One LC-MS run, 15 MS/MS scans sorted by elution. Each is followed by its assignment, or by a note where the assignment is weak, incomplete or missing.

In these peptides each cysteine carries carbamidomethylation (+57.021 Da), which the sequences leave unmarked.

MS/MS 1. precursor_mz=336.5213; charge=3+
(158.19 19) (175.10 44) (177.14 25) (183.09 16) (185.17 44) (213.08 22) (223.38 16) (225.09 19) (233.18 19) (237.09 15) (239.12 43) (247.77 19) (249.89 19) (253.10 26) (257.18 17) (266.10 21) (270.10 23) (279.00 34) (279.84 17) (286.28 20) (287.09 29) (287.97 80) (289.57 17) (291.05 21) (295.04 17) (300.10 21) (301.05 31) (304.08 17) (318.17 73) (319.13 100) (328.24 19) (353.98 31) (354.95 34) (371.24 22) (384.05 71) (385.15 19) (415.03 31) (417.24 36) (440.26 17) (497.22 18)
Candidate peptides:
- VIRTS(+79.97)PVR [speculative]
- VIRT(+79.97)SPVR [speculative]
Same sequence; the site is what is uncertain.
Explained peaks, taking the likeliest candidate: 175.10 y1, 371.24 y3, 213.08 b2, 319.13 b5^2, 417.24 b7^2, 257.18 y2-NH3, 185.17 a2 or b3^2, 270.10 y4^2 or b5-H3PO4^2, 304.08 parent-H3PO4^3

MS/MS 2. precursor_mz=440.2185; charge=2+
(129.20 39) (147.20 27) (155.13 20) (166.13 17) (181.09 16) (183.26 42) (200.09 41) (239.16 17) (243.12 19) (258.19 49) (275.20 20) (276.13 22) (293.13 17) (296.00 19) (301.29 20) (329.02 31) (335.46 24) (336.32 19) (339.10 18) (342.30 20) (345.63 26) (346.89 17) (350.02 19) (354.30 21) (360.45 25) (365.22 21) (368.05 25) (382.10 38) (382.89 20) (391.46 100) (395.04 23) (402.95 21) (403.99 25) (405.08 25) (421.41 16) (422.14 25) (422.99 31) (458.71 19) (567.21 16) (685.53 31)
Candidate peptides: no peptide assigned

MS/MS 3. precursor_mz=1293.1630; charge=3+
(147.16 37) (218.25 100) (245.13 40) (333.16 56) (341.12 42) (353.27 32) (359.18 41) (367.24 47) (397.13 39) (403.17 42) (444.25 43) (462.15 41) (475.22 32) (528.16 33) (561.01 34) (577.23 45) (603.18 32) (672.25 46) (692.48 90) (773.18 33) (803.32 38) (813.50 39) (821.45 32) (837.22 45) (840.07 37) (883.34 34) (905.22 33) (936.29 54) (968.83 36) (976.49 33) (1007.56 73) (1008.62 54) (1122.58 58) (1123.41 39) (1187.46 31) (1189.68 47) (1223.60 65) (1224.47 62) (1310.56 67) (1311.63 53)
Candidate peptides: no reliable match

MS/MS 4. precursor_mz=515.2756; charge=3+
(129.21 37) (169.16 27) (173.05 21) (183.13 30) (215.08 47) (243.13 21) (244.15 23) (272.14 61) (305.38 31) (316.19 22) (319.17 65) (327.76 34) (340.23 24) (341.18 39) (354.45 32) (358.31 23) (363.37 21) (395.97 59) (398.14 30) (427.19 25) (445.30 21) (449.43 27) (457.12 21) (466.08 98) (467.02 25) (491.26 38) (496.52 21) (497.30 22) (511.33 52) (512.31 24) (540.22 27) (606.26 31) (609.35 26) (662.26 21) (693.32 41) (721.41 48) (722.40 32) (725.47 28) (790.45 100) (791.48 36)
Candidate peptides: no peptide assigned

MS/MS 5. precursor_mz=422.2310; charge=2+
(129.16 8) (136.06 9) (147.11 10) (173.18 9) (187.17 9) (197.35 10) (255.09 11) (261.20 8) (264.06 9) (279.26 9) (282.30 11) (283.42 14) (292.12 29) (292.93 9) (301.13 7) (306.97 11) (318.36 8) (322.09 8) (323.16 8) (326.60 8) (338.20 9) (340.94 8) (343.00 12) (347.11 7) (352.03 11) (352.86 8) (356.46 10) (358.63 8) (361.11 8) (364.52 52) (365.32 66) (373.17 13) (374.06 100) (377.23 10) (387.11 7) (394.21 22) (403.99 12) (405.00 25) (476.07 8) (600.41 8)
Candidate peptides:
- AFHNNLK [speculative]
Explained peaks: 147.11 y1, 374.06 y3, 129.16 y1-H2O, 338.20 b3-H2O

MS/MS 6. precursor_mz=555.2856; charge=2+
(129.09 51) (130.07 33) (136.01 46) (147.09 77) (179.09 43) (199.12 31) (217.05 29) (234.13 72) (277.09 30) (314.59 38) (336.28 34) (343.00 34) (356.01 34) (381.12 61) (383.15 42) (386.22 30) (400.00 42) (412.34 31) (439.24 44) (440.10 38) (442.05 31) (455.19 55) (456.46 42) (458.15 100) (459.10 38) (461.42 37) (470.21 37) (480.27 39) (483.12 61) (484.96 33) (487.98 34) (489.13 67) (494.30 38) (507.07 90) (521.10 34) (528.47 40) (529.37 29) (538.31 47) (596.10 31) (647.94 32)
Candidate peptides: unknown

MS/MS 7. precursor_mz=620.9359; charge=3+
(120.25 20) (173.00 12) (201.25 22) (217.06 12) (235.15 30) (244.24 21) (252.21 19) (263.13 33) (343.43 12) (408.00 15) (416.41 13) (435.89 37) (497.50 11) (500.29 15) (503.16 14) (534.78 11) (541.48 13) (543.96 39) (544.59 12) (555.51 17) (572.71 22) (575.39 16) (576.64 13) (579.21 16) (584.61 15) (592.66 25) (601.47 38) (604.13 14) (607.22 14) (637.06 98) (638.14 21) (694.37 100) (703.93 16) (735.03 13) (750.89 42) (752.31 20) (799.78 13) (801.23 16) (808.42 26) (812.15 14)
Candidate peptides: no confident match

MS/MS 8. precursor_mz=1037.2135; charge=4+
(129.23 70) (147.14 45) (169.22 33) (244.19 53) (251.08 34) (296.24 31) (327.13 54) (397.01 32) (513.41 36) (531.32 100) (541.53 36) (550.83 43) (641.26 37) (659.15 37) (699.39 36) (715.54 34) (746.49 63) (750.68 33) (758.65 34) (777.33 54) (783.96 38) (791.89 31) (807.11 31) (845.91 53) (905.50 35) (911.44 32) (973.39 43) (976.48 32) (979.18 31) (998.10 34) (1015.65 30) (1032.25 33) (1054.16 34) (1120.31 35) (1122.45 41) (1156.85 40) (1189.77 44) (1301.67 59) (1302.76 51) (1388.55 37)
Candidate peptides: none found

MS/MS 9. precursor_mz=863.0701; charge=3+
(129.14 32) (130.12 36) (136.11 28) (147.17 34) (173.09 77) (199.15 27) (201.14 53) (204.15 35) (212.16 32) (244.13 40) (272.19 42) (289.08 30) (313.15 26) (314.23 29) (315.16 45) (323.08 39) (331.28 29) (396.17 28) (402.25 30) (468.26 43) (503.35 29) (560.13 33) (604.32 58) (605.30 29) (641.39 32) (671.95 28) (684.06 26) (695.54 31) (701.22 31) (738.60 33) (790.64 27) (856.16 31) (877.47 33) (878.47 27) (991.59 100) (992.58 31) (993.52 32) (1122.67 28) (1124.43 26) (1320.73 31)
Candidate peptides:
- TVAADQSATAPSS(+79.97)PTMNSSVTTINR [fair]
- TVAADQSATAPS(+79.97)SPTMNSSVTTINR [speculative]
Same sequence; the site is what is uncertain.
From protein: Activator of SKN7 protein 10 (ASK10, P48361)
Explained peaks, taking the likeliest candidate: 289.08 y2, 402.25 y3, 503.35 y4, 604.32 y5, 396.17 y7^2, 877.47 y8, 991.59 y9, 1122.67 y10, 1320.73 y12, 201.14 b2, 272.19 b3, 856.16 b17^2, 695.54 y13-H3PO4^2, 173.09 a2, 244.13 a3, 605.30 y5+i

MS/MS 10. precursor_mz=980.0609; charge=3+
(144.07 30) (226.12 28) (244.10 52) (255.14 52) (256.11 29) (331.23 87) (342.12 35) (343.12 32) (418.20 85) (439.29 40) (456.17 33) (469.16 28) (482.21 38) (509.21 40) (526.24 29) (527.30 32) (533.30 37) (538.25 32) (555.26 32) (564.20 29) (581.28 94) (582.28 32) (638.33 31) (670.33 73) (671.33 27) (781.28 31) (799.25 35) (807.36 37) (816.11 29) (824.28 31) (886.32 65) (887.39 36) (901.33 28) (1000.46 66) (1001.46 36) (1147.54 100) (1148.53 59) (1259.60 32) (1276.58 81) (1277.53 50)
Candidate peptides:
- TSQS(+79.97)NVGDAVGNADS(+79.97)VEFNSEHDSPSK [tentative]
- TS(+79.97)QSNVGDAVGNADS(+79.97)VEFNSEHDSPSK [speculative]
- T(+79.97)SQSNVGDAVGNADS(+79.97)VEFNSEHDSPSK [speculative]
Same sequence; the site is what is uncertain.
Explained peaks, taking the likeliest candidate: 331.23 y3, 418.20 y4, 533.30 y5, 670.33 y6, 799.25 y7, 886.32 y8, 1000.46 y9, 1147.54 y10, 1276.58 y11, 781.28 y22^3, 816.11 y15-H3PO4^2, 901.33 y17-H3PO4^2, 671.33 y6+i, 887.39 y8+i, 1001.46 y9+i, 1148.53 y10+i, 1277.53 y11+i

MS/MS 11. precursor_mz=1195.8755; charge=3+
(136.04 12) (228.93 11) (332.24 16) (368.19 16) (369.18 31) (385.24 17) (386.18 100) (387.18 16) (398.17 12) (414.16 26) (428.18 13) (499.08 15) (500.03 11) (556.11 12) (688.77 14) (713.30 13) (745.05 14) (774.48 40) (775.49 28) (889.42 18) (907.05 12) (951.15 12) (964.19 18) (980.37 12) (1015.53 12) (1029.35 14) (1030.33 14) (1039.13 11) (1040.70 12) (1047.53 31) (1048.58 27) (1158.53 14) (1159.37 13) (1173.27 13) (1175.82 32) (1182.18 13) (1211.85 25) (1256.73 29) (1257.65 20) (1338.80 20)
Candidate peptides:
- NKVEGEENENIPSNDPAYCSYQGTDFQIPNR [good]
Share of listed intensity explained: 53% | Backbone bonds with an ion: 10 of 30 | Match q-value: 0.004 | From protein: Magnesium transporter ALR1 (ALR1, Q08269)
Explained peaks: 386.18 y3, 499.08 y4, 774.48 y6, 889.42 y7, 1047.53 y9, 1175.82 y10, 1338.80 y11, 713.30 y12^2, 1029.35 b9, 1256.73 b11, 368.19 y3-H2O, 369.18 y3-NH3, 1158.53 y10-NH3, 136.04 imm Y, 387.18 y3+i, 1257.65 b11+i

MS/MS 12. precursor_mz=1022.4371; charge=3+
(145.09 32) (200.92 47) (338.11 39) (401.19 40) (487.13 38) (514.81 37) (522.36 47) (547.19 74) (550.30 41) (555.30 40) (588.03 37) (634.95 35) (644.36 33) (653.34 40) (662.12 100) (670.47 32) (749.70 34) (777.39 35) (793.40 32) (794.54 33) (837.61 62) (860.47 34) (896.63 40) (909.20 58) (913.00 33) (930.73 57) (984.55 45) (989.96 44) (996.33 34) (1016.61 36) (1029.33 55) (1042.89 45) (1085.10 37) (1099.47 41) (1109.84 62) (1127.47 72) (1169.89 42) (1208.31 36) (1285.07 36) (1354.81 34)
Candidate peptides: unknown

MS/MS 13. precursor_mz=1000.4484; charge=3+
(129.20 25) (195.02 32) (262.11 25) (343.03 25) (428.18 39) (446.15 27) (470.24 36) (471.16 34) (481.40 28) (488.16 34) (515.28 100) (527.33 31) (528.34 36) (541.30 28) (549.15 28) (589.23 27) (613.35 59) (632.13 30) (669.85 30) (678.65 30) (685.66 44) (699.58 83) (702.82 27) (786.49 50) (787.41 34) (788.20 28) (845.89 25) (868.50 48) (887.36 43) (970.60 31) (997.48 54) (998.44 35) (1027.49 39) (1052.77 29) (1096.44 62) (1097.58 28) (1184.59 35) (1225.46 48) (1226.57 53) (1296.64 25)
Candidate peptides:
- RADQGPQDEVEATQM(+15.99)NDLTSAIS(+79.97)PSSR [tentative]
- RADQGPQDEVEATQM(+15.99)NDLTSAISPS(+79.97)SR [tentative]
- RADQGPQDEVEATQM(+15.99)NDLTSAISPSS(+79.97)R [speculative]
Same sequence; the site is what is uncertain.
From protein: General amino acid permease AGP1 (AGP1, P25376)
Explained peaks, taking the likeliest candidate: 262.11 y2, 446.15 y4, 613.35 y5, 343.03 b3, 528.34 b5, 868.50 b8, 997.48 b9, 1096.44 b10, 549.15 b10^2, 1225.46 b11, 1296.64 b12, 699.58 b13^2, 515.28 y5-H3PO4, 786.49 y8-H3PO4, 129.20 a1, 998.44 b9+i, 1097.58 b10+i

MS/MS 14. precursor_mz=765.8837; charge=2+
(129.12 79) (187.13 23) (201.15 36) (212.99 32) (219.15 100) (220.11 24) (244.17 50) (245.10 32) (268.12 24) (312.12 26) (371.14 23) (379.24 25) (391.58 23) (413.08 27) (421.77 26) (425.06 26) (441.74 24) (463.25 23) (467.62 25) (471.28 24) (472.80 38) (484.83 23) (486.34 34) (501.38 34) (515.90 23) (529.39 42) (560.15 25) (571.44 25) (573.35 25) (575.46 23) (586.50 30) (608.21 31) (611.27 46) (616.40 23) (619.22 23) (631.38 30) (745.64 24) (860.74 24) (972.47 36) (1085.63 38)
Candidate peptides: unknown

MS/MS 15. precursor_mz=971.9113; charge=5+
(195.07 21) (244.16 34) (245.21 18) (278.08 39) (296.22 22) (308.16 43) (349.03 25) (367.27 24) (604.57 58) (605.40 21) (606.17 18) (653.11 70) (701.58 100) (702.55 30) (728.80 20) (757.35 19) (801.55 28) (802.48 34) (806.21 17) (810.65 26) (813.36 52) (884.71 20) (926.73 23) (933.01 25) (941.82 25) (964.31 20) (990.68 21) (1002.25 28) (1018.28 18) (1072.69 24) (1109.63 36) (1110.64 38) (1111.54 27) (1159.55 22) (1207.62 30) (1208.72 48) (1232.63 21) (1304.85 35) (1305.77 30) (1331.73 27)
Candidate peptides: no reliable match

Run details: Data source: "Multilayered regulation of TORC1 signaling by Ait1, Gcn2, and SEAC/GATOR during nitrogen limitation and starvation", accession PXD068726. The material is from Saccharomyces cerevisiae. The peptides come from proteins digested with trypsin. Acquisition was done on Orbitrap Fusion Lumos. Fragment tolerance: 0.5 m/z.